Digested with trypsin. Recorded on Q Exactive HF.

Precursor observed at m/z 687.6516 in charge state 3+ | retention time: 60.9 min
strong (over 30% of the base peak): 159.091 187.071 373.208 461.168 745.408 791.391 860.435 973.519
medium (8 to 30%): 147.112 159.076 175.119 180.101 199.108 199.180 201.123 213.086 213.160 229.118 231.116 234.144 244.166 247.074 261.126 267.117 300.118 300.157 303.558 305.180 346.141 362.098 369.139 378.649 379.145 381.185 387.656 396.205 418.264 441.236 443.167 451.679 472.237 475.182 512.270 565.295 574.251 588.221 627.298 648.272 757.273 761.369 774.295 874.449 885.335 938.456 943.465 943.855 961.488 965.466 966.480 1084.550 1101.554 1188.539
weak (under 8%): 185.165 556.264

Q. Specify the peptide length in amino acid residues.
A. Residues: 19.

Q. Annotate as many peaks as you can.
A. 147.112 y1 +K; 234.144 y2 +S; 305.180 y3 +A; 418.264 y4 +L; 745.408 y7 +PTE; 373.208 y7^2+; 860.435 y8 +D; 973.519 y9 +L; 187.071 b2 +GE; 774.295 b8; 201.123 y4-17^2+; 1084.550 y10-17; 159.076 a2; 300.118 PDS internal; 441.236 PTEL internal; 512.270 PTELA internal; 588.221 PDSSSN internal; 159.091 W immonium

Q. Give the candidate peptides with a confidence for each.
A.
#1 GEPDSSSNWQLDPTELASK: high, 99%
Another precursor seems to contribute: IM[Oxidation]YSHLISYFPEYTGPK, 3+, precursor 688.00. Ions: 244.166 y2; 261.126 b2; 565.295 y5; 761.369 b6; 791.391 y7; 874.449 b7; 938.456 y8